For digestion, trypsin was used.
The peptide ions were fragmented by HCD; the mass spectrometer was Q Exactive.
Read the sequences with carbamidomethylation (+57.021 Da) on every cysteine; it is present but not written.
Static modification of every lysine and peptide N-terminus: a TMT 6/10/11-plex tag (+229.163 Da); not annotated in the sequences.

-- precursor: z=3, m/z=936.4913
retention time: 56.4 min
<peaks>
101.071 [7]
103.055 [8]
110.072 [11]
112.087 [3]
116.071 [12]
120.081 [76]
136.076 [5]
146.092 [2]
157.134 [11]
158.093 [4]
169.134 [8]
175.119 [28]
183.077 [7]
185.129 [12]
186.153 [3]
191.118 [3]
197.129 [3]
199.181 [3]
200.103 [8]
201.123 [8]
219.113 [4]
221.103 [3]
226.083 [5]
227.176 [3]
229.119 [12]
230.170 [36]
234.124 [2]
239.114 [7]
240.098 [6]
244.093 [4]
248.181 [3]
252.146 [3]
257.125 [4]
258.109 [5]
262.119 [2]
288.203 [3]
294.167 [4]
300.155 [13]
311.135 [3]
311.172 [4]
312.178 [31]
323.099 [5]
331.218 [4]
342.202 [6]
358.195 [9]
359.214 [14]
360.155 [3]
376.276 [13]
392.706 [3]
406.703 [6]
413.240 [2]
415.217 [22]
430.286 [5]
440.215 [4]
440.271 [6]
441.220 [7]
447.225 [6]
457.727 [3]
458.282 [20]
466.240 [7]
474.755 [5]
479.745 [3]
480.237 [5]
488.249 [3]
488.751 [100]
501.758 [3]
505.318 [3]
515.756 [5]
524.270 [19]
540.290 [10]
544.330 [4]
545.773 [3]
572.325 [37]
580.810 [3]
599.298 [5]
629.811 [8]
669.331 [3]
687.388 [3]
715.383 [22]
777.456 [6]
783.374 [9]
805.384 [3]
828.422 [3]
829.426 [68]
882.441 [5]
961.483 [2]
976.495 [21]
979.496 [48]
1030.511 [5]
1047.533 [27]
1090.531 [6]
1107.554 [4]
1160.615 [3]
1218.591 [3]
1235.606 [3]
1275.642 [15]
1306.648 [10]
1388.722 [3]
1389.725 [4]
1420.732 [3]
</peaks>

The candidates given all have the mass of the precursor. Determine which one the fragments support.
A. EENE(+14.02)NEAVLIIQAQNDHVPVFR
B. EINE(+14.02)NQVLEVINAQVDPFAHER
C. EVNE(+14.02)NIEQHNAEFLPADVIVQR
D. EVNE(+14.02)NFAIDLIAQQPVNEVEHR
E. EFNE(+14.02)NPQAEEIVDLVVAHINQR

D = EVNE(+14.02)NFAIDLIAQQPVNEVEHR.

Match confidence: high, 90%
Identified fragments: 101.071 Q immonium, 110.072 H immonium, 112.087 R-NH3 immonium, 120.081 F immonium, 157.134 AI-CO internal, 158.093 y1-NH3, 169.134 PV-CO internal, 175.119 y1, 185.129 AI internal, 191.118 FA-CO internal, 197.129 PV internal, 199.181 LI-CO internal, 200.103 AQ internal, 201.123 ID-CO internal, 219.113 FA internal, 226.083 NE-H2O internal, 227.176 LI internal, 229.119 ID internal, 230.170 intact tag, 234.124 NF-CO internal, 240.098 NE(+14.02)-H2O internal, 244.093 NE internal, 257.125 QQ internal, 258.109 NE(+14.02) internal, 262.119 NF internal, 294.167 y2-H2O, 300.155 AID internal, 311.172 PVN internal, 312.178 y2, 331.218 a1, 342.202 IDL internal, 359.214 b1, 413.240 AIDL internal, 430.286 a2, 440.215 PVNE internal, 440.271 b2-H2O, 441.220 y3, 447.225 FAID internal, 458.282 b2, 540.290 y4, 544.330 a3, 545.773 y9-NH3 2+, 572.325 b3, 669.331 y5, 687.388 a4, 715.383 b4, 783.374 y6, 829.426 b5, 882.441 y7, 961.483 y8-H2O, 976.495 b6, 979.496 y8, 1030.511 b7-NH3, 1047.533 b7, 1090.531 y9-NH3, 1107.554 y9, 1160.615 b8, 1218.591 y10-NH3, 1235.606 y10, 1275.642 b9, 1306.648 y11, 1388.722 b10, 1389.725 b10 M+1